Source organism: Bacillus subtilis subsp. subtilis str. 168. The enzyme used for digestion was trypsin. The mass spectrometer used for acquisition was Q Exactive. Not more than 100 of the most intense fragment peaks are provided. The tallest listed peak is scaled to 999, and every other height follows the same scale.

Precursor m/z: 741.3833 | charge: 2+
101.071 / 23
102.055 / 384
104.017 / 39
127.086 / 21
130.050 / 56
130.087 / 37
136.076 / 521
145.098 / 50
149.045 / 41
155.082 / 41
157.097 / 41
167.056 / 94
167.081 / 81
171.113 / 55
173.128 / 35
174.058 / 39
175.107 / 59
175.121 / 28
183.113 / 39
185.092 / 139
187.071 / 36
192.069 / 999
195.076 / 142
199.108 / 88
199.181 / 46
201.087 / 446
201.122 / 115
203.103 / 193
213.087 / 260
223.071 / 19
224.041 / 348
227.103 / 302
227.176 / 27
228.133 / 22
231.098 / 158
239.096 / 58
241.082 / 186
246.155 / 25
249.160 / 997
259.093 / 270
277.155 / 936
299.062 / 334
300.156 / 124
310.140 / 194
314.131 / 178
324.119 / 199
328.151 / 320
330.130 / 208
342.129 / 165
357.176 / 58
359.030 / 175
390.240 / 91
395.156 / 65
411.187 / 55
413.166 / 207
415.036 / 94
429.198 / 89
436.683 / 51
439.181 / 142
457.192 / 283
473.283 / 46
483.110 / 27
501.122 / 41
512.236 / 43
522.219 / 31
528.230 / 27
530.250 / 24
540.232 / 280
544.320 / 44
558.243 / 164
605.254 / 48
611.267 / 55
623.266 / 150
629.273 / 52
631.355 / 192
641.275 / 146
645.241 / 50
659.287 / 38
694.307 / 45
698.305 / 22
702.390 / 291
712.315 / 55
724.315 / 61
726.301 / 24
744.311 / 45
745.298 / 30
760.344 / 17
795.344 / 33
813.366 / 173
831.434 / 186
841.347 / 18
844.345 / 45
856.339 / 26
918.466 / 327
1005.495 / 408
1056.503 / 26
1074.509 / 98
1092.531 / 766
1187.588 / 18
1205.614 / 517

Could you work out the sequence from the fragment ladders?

From precursor m/z 741.3833 and charge 2+, the neutral mass comes to 1480.752 Da.

y ions: C-terminus first, starting mass water plus a proton (19.018):
y1 175.121: +156.103 = R
y2 246.155: +71.034 = A
y4 473.283: +227.128 = tentatively A + R, or L/I + N, or Q + V, order unknown
y5 544.320: +71.037 = A
y6 631.355: +87.035 = S
y7 702.390: +71.035 = A
y8 831.434: +129.044 = E
y9 918.466: +87.032 = S
y10 1005.495: +87.029 = S
y11 1092.531: +87.036 = S
y12 1205.614: +113.083 = L/I
From the final y ion to the whole peptide (MH+): 276.15 = tentatively L/I + Y, order unknown

b ions in order from the N-terminus, measured from a proton (1.007):
b2 277.155: +276.148 = tentatively L/I + Y, order unknown
b3 390.240: +113.085 = L/I

These singly charged ions give only part of the sequence: {276.148}LSSSEASA{227.128}AR. L stands for leucine or isoleucine, which have the same mass.

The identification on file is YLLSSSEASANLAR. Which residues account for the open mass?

276.148 Da is YL, whose residues add up to 276.147.
227.128 Da is NL, whose residues add up to 227.127.
Whole peptide: calculated 1480.752 Da, measured 1480.752.

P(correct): 99%
Labelled peaks: y1 +R 175.121, y2 +A 246.155, y4 +NL 473.283, y5 +A 544.320, y6 +S 631.355, y7 +A 702.390, y8 +E 831.434, y9 +S 918.466, y10 +S 1005.495, y11 +S 1092.531, y12 +L 1205.614, b2 +YL 277.155, b3 +L 390.240, y11-H2O 1074.509, a2 249.160, E immonium 102.055, Y immonium 136.076